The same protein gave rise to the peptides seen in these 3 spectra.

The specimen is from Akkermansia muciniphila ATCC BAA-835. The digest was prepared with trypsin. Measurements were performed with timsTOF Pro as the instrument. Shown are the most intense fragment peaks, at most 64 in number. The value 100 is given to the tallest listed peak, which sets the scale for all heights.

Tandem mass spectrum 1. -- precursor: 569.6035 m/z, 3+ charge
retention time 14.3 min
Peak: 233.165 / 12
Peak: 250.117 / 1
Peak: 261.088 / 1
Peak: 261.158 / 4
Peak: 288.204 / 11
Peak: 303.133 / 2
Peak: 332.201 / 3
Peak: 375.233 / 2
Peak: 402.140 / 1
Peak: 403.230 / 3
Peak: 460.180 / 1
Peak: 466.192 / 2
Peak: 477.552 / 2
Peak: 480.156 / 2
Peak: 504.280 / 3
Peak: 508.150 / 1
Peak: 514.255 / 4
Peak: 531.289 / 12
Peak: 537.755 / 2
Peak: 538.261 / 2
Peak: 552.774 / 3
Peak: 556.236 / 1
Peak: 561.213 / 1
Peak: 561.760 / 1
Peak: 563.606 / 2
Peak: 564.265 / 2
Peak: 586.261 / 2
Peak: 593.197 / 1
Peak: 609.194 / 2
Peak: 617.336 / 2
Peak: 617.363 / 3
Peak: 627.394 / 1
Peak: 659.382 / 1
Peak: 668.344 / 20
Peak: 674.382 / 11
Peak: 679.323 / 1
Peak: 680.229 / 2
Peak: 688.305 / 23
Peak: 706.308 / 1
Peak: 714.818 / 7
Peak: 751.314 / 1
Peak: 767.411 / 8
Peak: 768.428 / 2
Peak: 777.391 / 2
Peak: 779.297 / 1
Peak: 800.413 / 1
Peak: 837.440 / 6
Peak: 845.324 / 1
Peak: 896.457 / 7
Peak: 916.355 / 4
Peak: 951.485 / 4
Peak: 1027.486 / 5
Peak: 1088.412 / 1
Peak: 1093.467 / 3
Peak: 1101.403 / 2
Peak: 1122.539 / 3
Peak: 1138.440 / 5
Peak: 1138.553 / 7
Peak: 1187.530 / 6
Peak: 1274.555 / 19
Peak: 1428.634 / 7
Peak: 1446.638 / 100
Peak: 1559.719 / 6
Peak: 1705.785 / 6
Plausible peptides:
- FIATSC[Carbamidomethyl]MEVHQDLR (99%)
Fragment assignments: a2 (233.165); int(ME) (261.088); b2 (261.158); y2 (288.204); b3 (332.201); y3 (403.230); int(TSC[Carbamidomethyl]M) (480.156); int(SC[Carbamidomethyl]ME) (508.150); y8++ (514.255); y4 (531.289); prec-H2O+++ (563.606); y5 (668.344); y11++ (688.305); y12-H2O++ (714.818); y6 (767.411); y7 (896.457); y8 (1027.486); y9 (1187.530); y10 (1274.555); y12-H2O (1428.634); y12 (1446.638); y13 (1559.719)

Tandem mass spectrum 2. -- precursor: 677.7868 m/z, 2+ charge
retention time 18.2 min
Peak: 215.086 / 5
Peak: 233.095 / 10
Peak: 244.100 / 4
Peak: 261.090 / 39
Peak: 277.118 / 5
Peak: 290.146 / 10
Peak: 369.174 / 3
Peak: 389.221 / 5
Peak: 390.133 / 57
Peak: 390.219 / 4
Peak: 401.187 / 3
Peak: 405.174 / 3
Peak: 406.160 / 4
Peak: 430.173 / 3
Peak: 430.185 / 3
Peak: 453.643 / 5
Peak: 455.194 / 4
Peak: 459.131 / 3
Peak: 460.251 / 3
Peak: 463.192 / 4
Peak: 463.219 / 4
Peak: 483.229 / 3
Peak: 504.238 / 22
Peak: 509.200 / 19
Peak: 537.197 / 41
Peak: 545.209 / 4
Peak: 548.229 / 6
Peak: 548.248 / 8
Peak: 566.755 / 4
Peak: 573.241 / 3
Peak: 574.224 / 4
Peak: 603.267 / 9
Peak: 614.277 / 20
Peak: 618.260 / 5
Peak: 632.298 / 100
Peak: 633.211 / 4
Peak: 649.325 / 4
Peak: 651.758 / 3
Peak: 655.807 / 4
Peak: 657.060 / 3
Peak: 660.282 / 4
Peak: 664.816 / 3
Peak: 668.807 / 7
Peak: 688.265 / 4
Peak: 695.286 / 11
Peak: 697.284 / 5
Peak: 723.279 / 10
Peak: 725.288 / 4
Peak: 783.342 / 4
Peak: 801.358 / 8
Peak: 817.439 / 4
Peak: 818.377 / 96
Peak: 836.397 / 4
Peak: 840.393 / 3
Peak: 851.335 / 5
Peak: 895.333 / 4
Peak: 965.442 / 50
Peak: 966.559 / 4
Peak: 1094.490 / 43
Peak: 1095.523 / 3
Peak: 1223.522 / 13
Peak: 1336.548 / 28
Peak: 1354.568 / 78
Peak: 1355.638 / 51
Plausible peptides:
- MEEFWQDVDR (99%)
Fragment assignments: a2 (233.095); b2 (261.090); int(EF) (277.118); y2 (290.146); y3 (389.221); b3 (390.133); y6-NH3++ (401.187); int(EEF) (406.160); int(WQD) (430.173); y7++ (483.229); y4 (504.238); b4 (537.197); y9-H2O++ (603.267); y5 (632.298); a5 (695.286); b5 (723.279); y6-NH3 (801.358); y6 (818.377); b6 (851.335); y7 (965.442); y8 (1094.490); y9 (1223.522); prec (1354.568)

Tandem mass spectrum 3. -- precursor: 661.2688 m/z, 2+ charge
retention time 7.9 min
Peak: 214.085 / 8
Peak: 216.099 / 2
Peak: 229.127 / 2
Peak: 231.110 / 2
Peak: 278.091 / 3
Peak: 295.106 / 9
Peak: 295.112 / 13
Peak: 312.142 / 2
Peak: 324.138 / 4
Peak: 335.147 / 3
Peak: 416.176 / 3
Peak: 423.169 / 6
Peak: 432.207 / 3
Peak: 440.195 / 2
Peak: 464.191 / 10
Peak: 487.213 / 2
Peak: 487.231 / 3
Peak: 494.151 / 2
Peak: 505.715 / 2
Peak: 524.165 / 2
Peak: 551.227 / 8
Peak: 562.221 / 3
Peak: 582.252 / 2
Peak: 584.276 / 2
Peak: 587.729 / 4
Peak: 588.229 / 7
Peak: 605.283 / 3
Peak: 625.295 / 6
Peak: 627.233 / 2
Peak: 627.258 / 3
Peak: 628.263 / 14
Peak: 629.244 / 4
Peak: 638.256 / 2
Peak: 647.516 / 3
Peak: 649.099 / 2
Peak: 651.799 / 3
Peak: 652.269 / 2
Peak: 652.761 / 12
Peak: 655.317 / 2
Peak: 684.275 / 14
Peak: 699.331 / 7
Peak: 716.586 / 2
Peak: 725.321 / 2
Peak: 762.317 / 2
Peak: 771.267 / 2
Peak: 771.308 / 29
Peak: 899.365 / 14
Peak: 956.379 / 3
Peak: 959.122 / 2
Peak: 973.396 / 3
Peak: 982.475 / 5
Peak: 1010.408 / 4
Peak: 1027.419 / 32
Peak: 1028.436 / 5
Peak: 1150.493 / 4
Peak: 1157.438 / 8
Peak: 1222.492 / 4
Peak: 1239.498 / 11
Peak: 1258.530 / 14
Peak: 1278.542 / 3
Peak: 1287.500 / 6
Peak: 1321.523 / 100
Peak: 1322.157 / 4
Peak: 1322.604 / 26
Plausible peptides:
- FM[Oxidation]QQSGYEC[Carbamidomethyl]R (99%)
Fragment assignments: b2-CH4SO (231.110); b2 (295.112); y2 (335.147); b3 (423.169); y3 (464.191); b4-CH4SO (487.231); b4 (551.227); y9++ (587.729); y4 (627.258); b5 (638.256); prec-H2O++ (652.269); prec-NH3++ (652.761); y5 (684.275); y6 (771.308); y7 (899.365); y8-NH3 (1010.408); y8 (1027.419); y9-NH3 (1157.438); prec (1321.523)

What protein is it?
Pyrophosphate--fructose 6-phosphate 1-phosphotransferase (pfp, B2UM45).

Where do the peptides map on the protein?
FMQQSGYECR (127-136), FIATSCMEVHQDLR (163-176), MEEFWQDVDR (222-231).

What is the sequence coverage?
8% of the protein: 34 of 414 residues.